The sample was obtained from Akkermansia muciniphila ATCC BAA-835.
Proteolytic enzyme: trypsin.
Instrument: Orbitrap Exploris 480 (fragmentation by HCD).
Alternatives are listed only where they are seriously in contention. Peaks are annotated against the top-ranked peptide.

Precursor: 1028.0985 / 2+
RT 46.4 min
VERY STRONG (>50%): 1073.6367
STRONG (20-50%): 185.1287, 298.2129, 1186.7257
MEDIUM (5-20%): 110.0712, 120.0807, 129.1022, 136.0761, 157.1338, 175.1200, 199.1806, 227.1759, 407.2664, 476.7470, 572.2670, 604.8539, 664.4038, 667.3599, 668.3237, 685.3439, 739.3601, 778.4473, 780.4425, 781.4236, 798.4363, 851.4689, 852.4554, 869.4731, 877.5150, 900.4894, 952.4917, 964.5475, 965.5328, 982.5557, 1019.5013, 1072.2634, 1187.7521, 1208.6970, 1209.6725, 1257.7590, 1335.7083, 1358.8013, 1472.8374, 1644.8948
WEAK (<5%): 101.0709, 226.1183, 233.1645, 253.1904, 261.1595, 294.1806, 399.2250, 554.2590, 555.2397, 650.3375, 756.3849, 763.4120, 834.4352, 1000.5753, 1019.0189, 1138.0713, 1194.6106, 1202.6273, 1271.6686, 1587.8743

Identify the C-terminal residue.
Lysine, i.e. K.

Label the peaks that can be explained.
[(120.08, "imm F"), (129.10, "y1-H2O"), (157.13, "a2"), (185.13, "b2"), (199.18, "LL-CO internal"), (227.18, "LL internal"), (233.16, "LF-CO internal"), (261.16, "LF internal"), (294.18, "y2"), (298.21, "b3"), (399.23, "LLGD internal"), (407.27, "y3"), (664.40, "y6"), (778.45, "y7"), (798.44, "b8"), (851.47, "b9-H2O"), (869.47, "b9"), (877.52, "y8"), (964.55, "b10-H2O"), (965.53, "b10-NH3"), (982.56, "b10"), (1073.64, "y10"), (1186.73, "y11"), (1257.76, "y12"), (1358.80, "y13"), (1472.84, "y14"), (1587.87, "y15"), (1644.89, "y16")]

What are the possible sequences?
ALLLGDNTALPVVNGTVLFK, probability 99%